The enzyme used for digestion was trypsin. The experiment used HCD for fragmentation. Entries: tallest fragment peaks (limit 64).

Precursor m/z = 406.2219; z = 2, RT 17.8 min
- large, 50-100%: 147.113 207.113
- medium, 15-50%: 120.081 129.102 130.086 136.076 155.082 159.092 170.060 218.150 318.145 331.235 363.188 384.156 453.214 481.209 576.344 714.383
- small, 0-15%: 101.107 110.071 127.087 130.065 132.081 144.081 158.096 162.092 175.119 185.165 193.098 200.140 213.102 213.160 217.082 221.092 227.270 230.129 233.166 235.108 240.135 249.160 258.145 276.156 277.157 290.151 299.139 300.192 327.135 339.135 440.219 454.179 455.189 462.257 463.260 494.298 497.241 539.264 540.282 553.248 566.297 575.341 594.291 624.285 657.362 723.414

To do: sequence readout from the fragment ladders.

Precursor m/z 406.2219, charge 2+, neutral mass 810.429 Da.

The y-ion series, read from the C-terminus, with a start of 19.018 (water plus a proton):
y1 147.113: +128.095 = K
y2 218.150: +71.037 = A
y3 331.235: +113.085 = L/I
y4 494.298: +163.063 = Y
y5 657.362: +163.064 = Y
y6 714.383: +57.021 = G
Gap between the last y ion and the whole peptide (MH+): 97.05 = P

b-ion ladder, read starting at the N-terminus, from a single proton (1.007):
b2 155.082: +154.075 = perhaps G + P (order unknown)
b3 318.145: +163.063 = Y
b4 481.209: +163.064 = Y
b5 594.291: +113.082 = L/I
Taking water and the last b ion from MH+ leaves 199.13 = perhaps A + K (order unknown)

Sequence matched: PGYYLAK (theoretical mass 810.428 Da). The ladders do not distinguish L from I.

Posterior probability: 99%
Fragment matches: y1+ at 147.113, y2+ at 218.150, y3+ at 331.235, y4+ at 494.298, y5+ at 657.362, y6+ at 714.383, b2+ at 155.082, b3+ at 318.145, b4+ at 481.209, b5+ at 594.291, y1-H2O+ at 129.102, y1-NH3+ at 130.086, y2-H2O+ at 200.140, a2+ at 127.087, a3+ at 290.151, a4+ at 453.214, a5+ at 566.297, int. GYY at 384.156, int. YYL at 440.219, int. GYYL at 497.241, K immonium at 101.107, Y immonium at 136.076